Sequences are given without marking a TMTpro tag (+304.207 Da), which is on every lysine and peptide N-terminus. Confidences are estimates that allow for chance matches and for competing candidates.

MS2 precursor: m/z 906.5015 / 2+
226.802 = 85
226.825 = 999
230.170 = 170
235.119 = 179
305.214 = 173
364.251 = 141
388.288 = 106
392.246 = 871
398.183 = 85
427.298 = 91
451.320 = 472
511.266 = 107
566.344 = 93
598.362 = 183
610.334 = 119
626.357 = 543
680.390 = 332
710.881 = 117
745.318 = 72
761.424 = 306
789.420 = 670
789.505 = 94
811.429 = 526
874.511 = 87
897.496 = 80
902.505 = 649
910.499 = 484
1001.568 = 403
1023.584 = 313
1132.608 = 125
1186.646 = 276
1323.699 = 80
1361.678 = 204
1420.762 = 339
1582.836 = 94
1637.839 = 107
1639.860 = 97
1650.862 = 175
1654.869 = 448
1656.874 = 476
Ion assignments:
451.320 → y1 +K
566.344 → y2 +D
680.390 → y3 +N
811.429 → y4 +M
910.499 → y5 +V
1023.584 → y6 +I
1186.646 → y7 +Y
1323.699 → y8 +H
1420.762 → y9 +P
710.881 → y9 2+
392.246 → b1 +S
626.357 → b3 +PH
789.420 → b4 +Y
902.505 → b5 +I
1001.568 → b6 +V
1132.608 → b7 +M
1361.678 → b9 +ND
364.251 → a1
598.362 → a3
761.424 → a4
874.511 → a5
897.496 → parent-H2O 2+
235.119 → int PH
398.183 → int PHY
511.266 → int PHYI
610.334 → int PHYIV
305.214 → cleaved tag
Best hit: SPHYIVMNDK
Match probability: 99%
Other candidates: nothing close
Modified residues: only the fixed ones | Elemental formula: C69[13C]14H132N16[15N]4O22S | Calculated monoisotopic mass: 1810.9897 Da | Error: -0.7 ppm | Intensity explained: 73% | Bond coverage: 9 of 9 | Residues whose order the peaks leave open: none

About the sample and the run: The proteins had been digested by trypsin. Instrument | Orbitrap Fusion Lumos.